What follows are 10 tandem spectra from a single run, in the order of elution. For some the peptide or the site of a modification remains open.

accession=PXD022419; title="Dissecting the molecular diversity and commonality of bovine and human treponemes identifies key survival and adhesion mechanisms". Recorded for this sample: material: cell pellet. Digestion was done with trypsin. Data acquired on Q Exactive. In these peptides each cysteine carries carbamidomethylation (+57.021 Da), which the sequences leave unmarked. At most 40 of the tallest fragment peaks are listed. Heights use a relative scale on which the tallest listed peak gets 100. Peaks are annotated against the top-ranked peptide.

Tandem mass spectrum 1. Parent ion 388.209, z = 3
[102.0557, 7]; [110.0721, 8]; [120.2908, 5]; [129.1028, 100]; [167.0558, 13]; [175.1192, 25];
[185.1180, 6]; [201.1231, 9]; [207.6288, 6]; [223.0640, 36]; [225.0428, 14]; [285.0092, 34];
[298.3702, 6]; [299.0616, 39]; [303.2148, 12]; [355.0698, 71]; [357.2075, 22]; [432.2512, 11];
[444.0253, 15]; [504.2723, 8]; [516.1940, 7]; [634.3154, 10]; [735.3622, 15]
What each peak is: 175.1192 -> y1 | 735.3622 -> y6 | 303.2148 -> y2 | 634.3154 -> y5 | 102.0557 -> E immonium | 207.6288 -> y3-H2O(2+)
Suggested sequence: AKLDTSDEKR
Estimated confidence: very strong, 98%
Runners-up: none

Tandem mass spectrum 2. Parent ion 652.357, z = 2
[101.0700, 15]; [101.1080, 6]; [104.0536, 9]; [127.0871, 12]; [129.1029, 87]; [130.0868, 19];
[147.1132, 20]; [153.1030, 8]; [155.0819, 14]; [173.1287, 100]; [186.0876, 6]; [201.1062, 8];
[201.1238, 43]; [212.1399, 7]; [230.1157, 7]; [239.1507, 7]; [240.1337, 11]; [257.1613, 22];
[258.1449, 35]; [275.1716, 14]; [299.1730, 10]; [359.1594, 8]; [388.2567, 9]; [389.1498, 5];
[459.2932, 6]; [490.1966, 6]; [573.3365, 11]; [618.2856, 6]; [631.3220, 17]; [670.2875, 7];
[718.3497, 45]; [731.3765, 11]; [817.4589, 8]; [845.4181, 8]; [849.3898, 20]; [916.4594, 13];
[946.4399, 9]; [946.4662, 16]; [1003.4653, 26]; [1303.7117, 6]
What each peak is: 129.1029 -> y1-H2O | 258.1449 -> y2-NH3 | 257.1613 -> y2-H2O | 147.1132 -> y1 | 130.0868 -> y1-NH3 | 101.0700 -> Q immonium | 275.1716 -> y2 | 916.4594 -> b8 | 731.3765 -> b6 | 573.3365 -> y5 | 299.1730 -> int(INA) | 388.2567 -> y3 | 104.0536 -> M immonium | 359.1594 -> int(TQE) | 817.4589 -> y7 | 845.4181 -> b7 | 212.1399 -> b2-H2O | 101.1080 -> a1 | 618.2856 -> b5 | 1303.7117 -> parent | 490.1966 -> int(TQEM) | 459.2932 -> y4 | 389.1498 -> int(QEM)
Suggested sequence: KTQEMINALQK
Estimated confidence: very strong, 99%
Runners-up: none
Looks chimeric with: SIVGPMSGGNQQK (2+, m/z 651.83): 201.1238 -> b2 | 718.3497 -> y7 | 849.3898 -> y8 | 946.4399 -> y9 | 1003.4653 -> y10

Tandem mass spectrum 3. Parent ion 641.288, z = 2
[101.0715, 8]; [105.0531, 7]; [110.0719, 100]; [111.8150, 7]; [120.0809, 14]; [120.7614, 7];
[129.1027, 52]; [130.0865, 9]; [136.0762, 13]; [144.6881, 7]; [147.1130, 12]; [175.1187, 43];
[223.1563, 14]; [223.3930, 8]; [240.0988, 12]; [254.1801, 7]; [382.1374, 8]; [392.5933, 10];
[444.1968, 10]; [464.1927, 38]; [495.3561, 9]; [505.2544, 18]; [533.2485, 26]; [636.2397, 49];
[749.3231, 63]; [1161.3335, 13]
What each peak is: 110.0719 -> H immonium | 749.3231 -> y6 | 636.2397 -> y5 | 175.1187 -> y1 | 464.1927 -> y3 | 533.2485 -> b5 | 505.2544 -> a5 | 240.0988 -> b2 | 101.0715 -> Q immonium
Suggested sequence: [Gln->pyro-Glu]-QQGVHIGDCER
Estimated confidence: very strong, 99%
Runners-up: none

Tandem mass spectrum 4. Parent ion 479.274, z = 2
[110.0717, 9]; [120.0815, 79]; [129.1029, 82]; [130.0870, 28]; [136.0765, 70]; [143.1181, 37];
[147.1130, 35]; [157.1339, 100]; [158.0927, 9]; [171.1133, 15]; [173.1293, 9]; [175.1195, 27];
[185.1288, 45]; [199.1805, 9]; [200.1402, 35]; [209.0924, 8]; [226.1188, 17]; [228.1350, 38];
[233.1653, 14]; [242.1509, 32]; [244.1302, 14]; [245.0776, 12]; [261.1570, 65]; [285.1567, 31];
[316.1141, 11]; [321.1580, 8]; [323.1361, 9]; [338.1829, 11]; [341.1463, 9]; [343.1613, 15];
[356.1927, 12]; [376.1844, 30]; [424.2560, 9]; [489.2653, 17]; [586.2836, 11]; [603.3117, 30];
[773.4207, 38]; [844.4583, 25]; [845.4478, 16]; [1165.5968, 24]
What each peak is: 157.1339 -> a2 | 129.1029 -> y1-H2O | 261.1570 -> y2 | 185.1288 -> b2 | 228.1350 -> int(IN) | 773.4207 -> y7 | 143.1181 -> int(GI-CO) | 200.1402 -> int(IN-CO) | 147.1130 -> y1 | 242.1509 -> b3 | 285.1567 -> int(GIN) | 603.3117 -> y5 | 376.1844 -> y3 | 130.0870 -> y1-NH3 | 844.4583 -> y8 | 489.2653 -> y4 | 343.1613 -> int(NLD) | 171.1133 -> int(GI) | 244.1302 -> y2-NH3 | 356.1927 -> int(AGIN) | 586.2836 -> y5-NH3
Suggested sequence: IAGINLDNK
Estimated confidence: very strong, 99%
Runners-up: none

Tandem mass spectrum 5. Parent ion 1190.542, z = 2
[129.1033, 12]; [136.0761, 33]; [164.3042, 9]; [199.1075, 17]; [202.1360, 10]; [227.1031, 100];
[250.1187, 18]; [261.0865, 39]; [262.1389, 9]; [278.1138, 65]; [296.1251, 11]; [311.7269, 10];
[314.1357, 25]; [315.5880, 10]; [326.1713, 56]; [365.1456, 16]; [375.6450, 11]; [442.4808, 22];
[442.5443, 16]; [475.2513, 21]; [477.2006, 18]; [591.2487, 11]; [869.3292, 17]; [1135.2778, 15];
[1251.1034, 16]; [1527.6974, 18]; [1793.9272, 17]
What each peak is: 278.1138 -> b2 | 326.1713 -> int(PEV) | 261.0865 -> b2-NH3 | 136.0761 -> Y immonium | 314.1357 -> int(SPE) | 475.2513 -> y4 | 250.1187 -> a2 | 1527.6974 -> y13 | 477.2006 -> int(YSPE) | 365.1456 -> b3 | 129.1033 -> y1-H2O | 296.1251 -> int(SPE-H2O) | 262.1389 -> y2
Suggested sequence: NYSPEVYPTYDNYDAINVDK
Estimated confidence: strong, 90%
Runners-up: none

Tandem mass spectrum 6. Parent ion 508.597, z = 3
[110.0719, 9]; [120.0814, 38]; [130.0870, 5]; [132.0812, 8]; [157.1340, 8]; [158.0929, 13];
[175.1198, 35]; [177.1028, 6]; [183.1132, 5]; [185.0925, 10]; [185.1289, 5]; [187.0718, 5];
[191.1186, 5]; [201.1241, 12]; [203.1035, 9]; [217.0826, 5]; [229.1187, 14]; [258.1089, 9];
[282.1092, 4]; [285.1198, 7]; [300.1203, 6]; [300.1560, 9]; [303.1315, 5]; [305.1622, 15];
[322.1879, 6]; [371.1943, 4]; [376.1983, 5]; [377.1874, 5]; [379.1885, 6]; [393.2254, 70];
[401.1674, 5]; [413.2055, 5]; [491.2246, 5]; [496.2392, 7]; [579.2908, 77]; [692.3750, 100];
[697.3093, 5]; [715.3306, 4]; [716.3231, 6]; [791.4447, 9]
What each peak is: 692.3750 -> y6 | 579.2908 -> y5 | 393.2254 -> y3 | 120.0814 -> F immonium | 175.1198 -> y1 | 305.1622 -> y2-NH3 | 229.1187 -> b2 | 158.0929 -> y1-NH3 | 201.1241 -> a2 | 185.0925 -> int(TT-H2O) | 300.1560 -> int(IAD) | 791.4447 -> y7 | 203.1035 -> int(TT) | 258.1089 -> int(ADA) | 157.1340 -> int(IA-CO) | 285.1198 -> int(TNS-H2O) | 322.1879 -> y2 | 187.0718 -> int(AD) | 376.1983 -> y3-NH3 | 217.0826 -> int(DT) | 303.1315 -> int(TNS) | 413.2055 -> b4-H2O | 185.1289 -> int(IA) | 491.2246 -> y4-NH3 | 371.1943 -> int(IADA) | 715.3306 -> b7-H2O
Suggested sequence: IDTTTNSVIADAFR
Estimated confidence: very strong, 99%
Runners-up: none

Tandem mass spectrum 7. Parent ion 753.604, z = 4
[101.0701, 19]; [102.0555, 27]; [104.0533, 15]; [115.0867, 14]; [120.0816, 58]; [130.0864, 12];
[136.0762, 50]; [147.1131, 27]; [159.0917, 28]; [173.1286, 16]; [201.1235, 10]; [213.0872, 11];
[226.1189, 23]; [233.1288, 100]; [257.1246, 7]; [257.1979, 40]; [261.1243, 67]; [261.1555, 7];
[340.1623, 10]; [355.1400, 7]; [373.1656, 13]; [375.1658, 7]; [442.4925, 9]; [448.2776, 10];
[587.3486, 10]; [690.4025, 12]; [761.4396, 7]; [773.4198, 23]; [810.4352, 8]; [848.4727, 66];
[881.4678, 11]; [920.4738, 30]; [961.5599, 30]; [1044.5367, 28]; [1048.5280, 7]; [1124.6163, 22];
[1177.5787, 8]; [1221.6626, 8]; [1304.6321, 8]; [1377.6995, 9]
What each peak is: 120.0816 -> F immonium | 257.1979 -> y2-H2O | 920.4738 -> y9 | 159.0917 -> W immonium | 147.1131 -> y1 | 102.0555 -> E immonium | 226.1189 -> int(GPA) | 773.4198 -> y8 | 101.0701 -> a1 | 130.0864 -> y1-NH3 | 340.1623 -> int(PQN) | 587.3486 -> y6 | 1377.6995 -> y13 | 1177.5787 -> y11 | 1048.5280 -> y10 | 355.1400 -> b3-NH3
Suggested sequence: QGWEGLTESPQNCFSIEQFGESGPAKK
Estimated confidence: strong, 90%
Runners-up: none

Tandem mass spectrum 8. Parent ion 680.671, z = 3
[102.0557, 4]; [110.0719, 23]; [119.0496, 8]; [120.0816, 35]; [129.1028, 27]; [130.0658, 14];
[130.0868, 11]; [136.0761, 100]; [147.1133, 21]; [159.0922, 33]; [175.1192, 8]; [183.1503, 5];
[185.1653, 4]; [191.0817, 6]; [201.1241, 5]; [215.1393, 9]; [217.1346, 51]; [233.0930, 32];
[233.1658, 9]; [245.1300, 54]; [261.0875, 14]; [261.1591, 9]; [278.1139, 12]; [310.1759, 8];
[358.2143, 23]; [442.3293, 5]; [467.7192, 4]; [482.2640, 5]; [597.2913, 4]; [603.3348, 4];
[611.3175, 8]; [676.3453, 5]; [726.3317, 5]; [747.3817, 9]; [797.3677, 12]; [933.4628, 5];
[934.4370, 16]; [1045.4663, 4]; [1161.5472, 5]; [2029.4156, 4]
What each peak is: 136.0761 -> Y immonium | 245.1300 -> int(PF) | 217.1346 -> int(PF-CO) | 120.0816 -> F immonium | 129.1028 -> y1-H2O | 358.2143 -> int(PFI) | 110.0719 -> H immonium | 147.1133 -> y1 | 934.4370 -> y8 | 261.0875 -> b2-NH3 | 278.1139 -> b2 | 797.3677 -> y7 | 130.0868 -> y1-NH3 | 233.1658 -> int(FI-CO) | 261.1591 -> int(FI) | 310.1759 -> y2 | 726.3317 -> y6 | 1161.5472 -> y10 | 482.2640 -> y4 | 1045.4663 -> y9-NH3 | 597.2913 -> y5 | 102.0557 -> E immonium | 467.7192 -> y8(2+)
Suggested sequence: YNPFIMLVQHAEDTAYK
Estimated confidence: very strong, 99%
Runners-up: none

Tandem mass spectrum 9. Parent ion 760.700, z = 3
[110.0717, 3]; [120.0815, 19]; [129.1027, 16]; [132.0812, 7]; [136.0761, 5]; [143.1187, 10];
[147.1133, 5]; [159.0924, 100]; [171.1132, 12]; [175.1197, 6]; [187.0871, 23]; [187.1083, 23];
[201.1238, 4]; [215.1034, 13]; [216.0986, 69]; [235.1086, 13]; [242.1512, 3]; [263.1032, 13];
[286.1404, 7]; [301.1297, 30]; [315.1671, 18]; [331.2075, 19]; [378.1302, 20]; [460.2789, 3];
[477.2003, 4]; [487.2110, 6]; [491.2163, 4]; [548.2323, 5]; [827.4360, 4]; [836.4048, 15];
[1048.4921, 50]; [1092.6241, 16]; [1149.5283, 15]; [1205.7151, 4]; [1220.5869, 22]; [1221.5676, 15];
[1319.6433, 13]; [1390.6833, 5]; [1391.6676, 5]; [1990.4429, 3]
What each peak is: 159.0924 -> W immonium | 1048.4921 -> y9 | 301.1297 -> b3 | 187.1083 -> int(DV-CO) | 1220.5869 -> y11 | 378.1302 -> int(DFD) | 331.2075 -> y3 | 120.0815 -> F immonium | 836.4048 -> y7 | 1149.5283 -> y10 | 263.1032 -> int(DF) | 235.1086 -> int(DF-CO) | 215.1034 -> int(DV) | 1319.6433 -> y12 | 171.1132 -> int(VA) | 143.1187 -> int(VA-CO) | 286.1404 -> int(DVA) | 175.1197 -> y1 | 1390.6833 -> y13 | 491.2163 -> int(LDFD) | 477.2003 -> int(DFDV) | 242.1512 -> int(AVA)
Suggested sequence: GGWLDFDVAVATPDMMKDVGR
Estimated confidence: strong, 90%
Runners-up: none
Looks chimeric with: TNVLGTFTLLEIAK (2+, m/z 760.44): 147.1133 -> y1 | 216.0986 -> b2 | 315.1671 -> b3 | 460.2789 -> y4 | 1092.6241 -> y10 | 1205.7151 -> y11

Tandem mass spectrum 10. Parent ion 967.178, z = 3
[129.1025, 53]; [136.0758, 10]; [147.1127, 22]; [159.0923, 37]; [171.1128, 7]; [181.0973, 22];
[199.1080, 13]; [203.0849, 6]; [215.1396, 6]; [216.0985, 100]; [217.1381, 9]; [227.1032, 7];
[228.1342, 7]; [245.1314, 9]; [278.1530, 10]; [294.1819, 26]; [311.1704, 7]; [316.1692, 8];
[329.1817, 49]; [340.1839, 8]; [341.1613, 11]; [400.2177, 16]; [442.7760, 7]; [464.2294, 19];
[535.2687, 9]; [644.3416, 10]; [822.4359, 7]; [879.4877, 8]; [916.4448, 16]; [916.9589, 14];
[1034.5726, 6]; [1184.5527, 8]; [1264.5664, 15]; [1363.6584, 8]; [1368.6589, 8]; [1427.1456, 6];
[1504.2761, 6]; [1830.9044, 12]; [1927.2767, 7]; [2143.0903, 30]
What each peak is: 216.0985 -> b2 | 129.1025 -> y1-H2O | 329.1817 -> b3 | 159.0923 -> W immonium | 2143.0903 -> y19 | 147.1127 -> y1 | 181.0973 -> int(PT-H2O) | 464.2294 -> y3 | 916.4448 -> y16(2+) | 400.2177 -> b4 | 199.1080 -> int(PT) | 341.1613 -> int(PGW) | 278.1530 -> y2 | 644.3416 -> b6 | 245.1314 -> int(ML) | 535.2687 -> y4 | 217.1381 -> int(ML-CO) | 1363.6584 -> y12 | 316.1692 -> y5-NH3(2+) | 311.1704 -> b3-H2O | 228.1342 -> int(NL) | 171.1128 -> int(PT-CO) | 203.0849 -> int(AM) | 215.1396 -> int(TL)
Suggested sequence: TNLAMLIPTLPGWKVETVGDDIAWMK
Estimated confidence: weak, 45%
Runners-up: TNLAMLIPTIPGWKVETVGDDIAWMK [weak, 45%]
The sequence fits with Ile and with Leu.